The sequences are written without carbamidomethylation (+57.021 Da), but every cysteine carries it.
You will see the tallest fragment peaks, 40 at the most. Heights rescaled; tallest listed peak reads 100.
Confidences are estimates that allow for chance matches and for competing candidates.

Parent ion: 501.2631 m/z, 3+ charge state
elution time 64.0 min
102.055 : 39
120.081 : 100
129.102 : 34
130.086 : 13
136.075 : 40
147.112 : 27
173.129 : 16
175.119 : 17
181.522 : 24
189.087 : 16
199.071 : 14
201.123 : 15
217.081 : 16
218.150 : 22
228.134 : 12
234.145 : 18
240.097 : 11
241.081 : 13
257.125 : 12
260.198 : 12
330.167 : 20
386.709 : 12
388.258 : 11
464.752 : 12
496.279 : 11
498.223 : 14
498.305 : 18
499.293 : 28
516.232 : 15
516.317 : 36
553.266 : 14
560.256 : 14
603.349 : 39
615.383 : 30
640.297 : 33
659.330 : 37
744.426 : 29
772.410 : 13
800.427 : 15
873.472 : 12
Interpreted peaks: 102.06 immonium E; 516.32 y4; 129.10 y1-H2O; 615.38 y5; 744.43 y6; 499.29 y4-NH3; 147.11 y1; 330.17 b3; 498.31 y4-H2O; 173.13 a2; 201.12 b2; 516.23 b5; 498.22 b5-H2O; 130.09 y1-NH3; 873.47 y7; 260.20 y2; 388.26 y3
Shortlist:
1. LSEEGLEEVQQLK, 99%
Chemical formula: C64H108N16O25 | Calculated mass: 1500.7672 Da | Mass error: +0.2 ppm | Share of listed intensity explained: 42% | Backbone bonds with an ion: 10 of 12 | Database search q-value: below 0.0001 | Organism: Toxoplasma gondii | Order not fixed by the main ion series: L1-S2, E4-G5
Likely interfering peptide: DHGHLVIVGAFSESGYDAK/4 at m/z 501.25, with 218.15 y2; 553.27 y5; 560.26 b5; 640.30 y6; 659.33 b6; 772.41 b7

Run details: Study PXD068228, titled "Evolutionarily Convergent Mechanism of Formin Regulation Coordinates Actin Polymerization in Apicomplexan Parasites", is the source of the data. Sample source (organism): Toxoplasma gondii ME49. Sample details: strain: ME49; extract: in-gel tryptic digest. Digestion was done with trypsin. The instrument in this experiment was Orbitrap Eclipse.